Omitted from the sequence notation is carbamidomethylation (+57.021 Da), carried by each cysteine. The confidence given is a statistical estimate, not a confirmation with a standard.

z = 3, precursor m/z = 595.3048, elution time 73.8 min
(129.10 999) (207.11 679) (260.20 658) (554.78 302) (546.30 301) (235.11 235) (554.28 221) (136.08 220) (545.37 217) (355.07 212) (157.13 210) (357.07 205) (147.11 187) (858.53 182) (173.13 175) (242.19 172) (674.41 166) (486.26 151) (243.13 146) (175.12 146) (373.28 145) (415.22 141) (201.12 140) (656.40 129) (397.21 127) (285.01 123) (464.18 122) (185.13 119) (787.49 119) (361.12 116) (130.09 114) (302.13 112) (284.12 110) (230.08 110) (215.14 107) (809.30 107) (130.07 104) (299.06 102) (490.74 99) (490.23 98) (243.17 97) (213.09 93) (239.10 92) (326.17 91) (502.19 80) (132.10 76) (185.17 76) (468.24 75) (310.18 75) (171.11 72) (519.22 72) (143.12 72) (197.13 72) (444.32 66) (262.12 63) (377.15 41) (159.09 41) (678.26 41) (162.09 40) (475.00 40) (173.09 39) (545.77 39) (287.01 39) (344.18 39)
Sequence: SFNDMMTVALETAIKL
P(correct): 99%
Other contenders: none
Chemical formula: C78H130N18O25S2
Theoretical neutral mass: 1782.8896 Da
Matched intensity: 40%
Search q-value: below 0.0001
From protein: Purine nucleoside phosphorylase DeoD-type (deoD, B6ER81)
Protein positions: 221-236
Taxon: Aliivibrio salmonicida
Fragment ions:
(129.10 999)[n/a] (207.11 679)[a2] (260.20 658)[y2] (554.78 302)[n/a] (546.30 301)[n/a] (235.11 235)[b2] (554.28 221)[n/a] (136.08 220)[n/a] (545.37 217)[y5] (355.07 212)[n/a] (157.13 210)[n/a] (357.07 205)[n/a] (147.11 187)[n/a] (858.53 182)[y8] (173.13 175)[n/a] (242.19 172)[y2-H2O] (674.41 166)[y6] (486.26 151)[n/a] (243.13 146)[n/a] (175.12 146)[n/a] (373.28 145)[y3] (415.22 141)[int. ALET] (201.12 140)[n/a] (656.40 129)[y6-H2O] (397.21 127)[n/a] (285.01 123)[n/a] (464.18 122)[b4] (185.13 119)[n/a] (787.49 119)[y7] (361.12 116)[int. NDM] (130.09 114)[n/a] (302.13 112)[int. ETA] (284.12 110)[int. ETA-H2O] (230.08 110)[n/a] (215.14 107)[n/a] (809.30 107)[b7-H2O] (130.07 104)[n/a] (299.06 102)[n/a] (490.74 99)[n/a] (490.23 98)[n/a] (243.17 97)[y2-NH3] (213.09 93)[n/a] (239.10 92)[n/a] (326.17 91)[int. LET-H2O] (502.19 80)[n/a] (132.10 76)[y1] (185.17 76)[n/a] (468.24 75)[n/a] (310.18 75)[n/a] (171.11 72)[n/a] (519.22 72)[n/a] (143.12 72)[n/a] (197.13 72)[n/a] (444.32 66)[y4] (262.12 63)[n/a] (377.15 41)[int. FND] (159.09 41)[n/a] (678.26 41)[n/a] (162.09 40)[n/a] (475.00 40)[n/a] (173.09 39)[n/a] (545.77 39)[n/a] (287.01 39)[n/a] (344.18 39)[int. LET]

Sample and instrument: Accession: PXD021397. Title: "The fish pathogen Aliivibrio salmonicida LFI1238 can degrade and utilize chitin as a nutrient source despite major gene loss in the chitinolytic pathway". Source organism: Aliivibrio salmonicida LFI1238. Proteins were subjected to digestion with trypsin. Mass spectrometer Q Exactive, fragmentation HCD.